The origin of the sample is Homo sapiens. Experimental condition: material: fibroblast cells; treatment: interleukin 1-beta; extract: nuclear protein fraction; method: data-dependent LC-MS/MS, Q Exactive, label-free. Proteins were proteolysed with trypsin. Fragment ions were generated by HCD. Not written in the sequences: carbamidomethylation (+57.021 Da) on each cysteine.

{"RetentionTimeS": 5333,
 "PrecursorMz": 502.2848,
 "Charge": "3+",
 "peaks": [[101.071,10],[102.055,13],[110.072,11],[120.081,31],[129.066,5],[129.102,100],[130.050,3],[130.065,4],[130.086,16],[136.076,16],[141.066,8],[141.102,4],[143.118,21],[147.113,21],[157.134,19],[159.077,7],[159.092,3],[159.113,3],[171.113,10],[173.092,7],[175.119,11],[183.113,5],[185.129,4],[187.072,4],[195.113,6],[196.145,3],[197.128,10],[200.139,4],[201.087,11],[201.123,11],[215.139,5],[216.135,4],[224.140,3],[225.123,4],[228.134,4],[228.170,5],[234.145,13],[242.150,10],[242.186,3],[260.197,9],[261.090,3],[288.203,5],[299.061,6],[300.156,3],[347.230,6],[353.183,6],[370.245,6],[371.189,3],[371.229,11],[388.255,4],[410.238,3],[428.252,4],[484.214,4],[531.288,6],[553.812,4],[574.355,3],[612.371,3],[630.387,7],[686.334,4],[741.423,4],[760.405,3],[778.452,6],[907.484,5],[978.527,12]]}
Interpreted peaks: 147.113: y1 | 234.145: y2 | 347.230: y3 | 574.355: y5 | 778.452: y7 | 907.484: y8 | 978.527: y9 | 553.812: y10 2+ | 171.113: b2 | 300.156: b3 | 129.102: y1-H2O | 130.086: y1-NH3 | 216.135: y2-H2O | 143.118: a2 | 428.252: int(AEVK) | 102.055: immonium E | 120.081: immonium F
Top candidate: VAEVKAEGFNLLSK (confidence 0.99)
PTMs: none
Theoretical neutral mass: 1503.8297 Da
Mass error: +1.9 ppm
Intensity explained: 48%
Bond coverage: 10 of 13
Order taken from the database: V1-A2, G8-F9, N10-L11